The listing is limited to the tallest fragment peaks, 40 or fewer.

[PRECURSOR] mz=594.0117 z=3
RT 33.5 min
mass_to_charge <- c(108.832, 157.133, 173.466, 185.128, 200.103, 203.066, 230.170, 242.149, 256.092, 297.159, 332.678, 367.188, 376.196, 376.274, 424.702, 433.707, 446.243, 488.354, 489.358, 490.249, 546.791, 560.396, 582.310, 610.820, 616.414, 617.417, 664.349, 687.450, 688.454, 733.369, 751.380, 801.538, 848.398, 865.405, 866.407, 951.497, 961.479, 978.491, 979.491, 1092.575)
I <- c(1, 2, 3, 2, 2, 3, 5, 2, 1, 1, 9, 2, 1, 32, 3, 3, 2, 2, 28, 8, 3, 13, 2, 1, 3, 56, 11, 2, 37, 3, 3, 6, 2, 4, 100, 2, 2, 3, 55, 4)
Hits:
1) [TMT6plex]-DTFASDLLAGALK[TMT6plex]: confident
Mods: a TMT 6/10/11-plex tag on the N-terminus and a TMT 6/10/11-plex tag on K13
Chemical formula: C75[13C]8H136N16[15N]2O24
Cleavages seen: 10 of 12
Measured neutral mass: 1779.013 Da
Peak assignments:
- 866.407: b6
- 617.417: y4
- 979.491: b7
- 688.454: y5
- 376.274: y1
- 489.358: y2
- 560.396: y3
- 664.349: b4
- 801.538: y6
- 230.170: tag ion
- 1092.575: b8
- 751.380: b5
- 203.066: internal SD
- 733.369: b5-H2O
- 848.398: b6-H2O
- 446.243: b2
- 951.497: a7
- 200.103: internal AGA
- 242.149: internal LAG
- 185.128: internal LA
- 157.133: internal LA-CO
- 961.479: b7-H2O

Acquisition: The sample material stems from Thermochaetoides thermophila. The peptides result from digestion with trypsin. Note that the data were acquired on Q Exactive Plus with HCD fragmentation.